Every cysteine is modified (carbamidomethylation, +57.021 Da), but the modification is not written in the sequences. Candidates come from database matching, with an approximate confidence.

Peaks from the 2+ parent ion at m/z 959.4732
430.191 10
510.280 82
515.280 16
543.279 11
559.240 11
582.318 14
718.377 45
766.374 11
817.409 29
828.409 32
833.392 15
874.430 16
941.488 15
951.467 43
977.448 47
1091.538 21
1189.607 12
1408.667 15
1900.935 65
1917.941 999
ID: GIDTGVADVIGSDHAPHTR
P(correct): 0.99
Also possible: none found
Modified residues: none
Error: -1.1 ppm
Intensity explained: 87%
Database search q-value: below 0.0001
Source protein: Dihydroorotase (CCNA_00392, A0A0H3C5S1)
Position in protein: 293-311
Species: Caulobacter vibrioides
Neutral mass: 1916.932 Da
Residues whose order the peaks leave open: G1-I2, D3-T4, G5-V6, A7-D8, G11-S12, H14-A15, P16-R19
Identified fragments: 510.280 is y4, 515.280 is a6, 543.279 is b6, 718.377 is y6, 766.374 is y15++, 828.409 is b9, 833.392 is y7, 874.430 is y17++, 941.488 is b10, 977.448 is y9, 1189.607 is y11, 1408.667 is b15, 1917.941 is parent

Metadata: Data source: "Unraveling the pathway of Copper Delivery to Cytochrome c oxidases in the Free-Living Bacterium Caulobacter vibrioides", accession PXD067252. The sample was sourced from Caulobacter vibrioides NA1000. The sample: strain: NA1000; material: whole cells. The proteins had been digested by trypsin. Spectra were acquired on timsTOF Pro.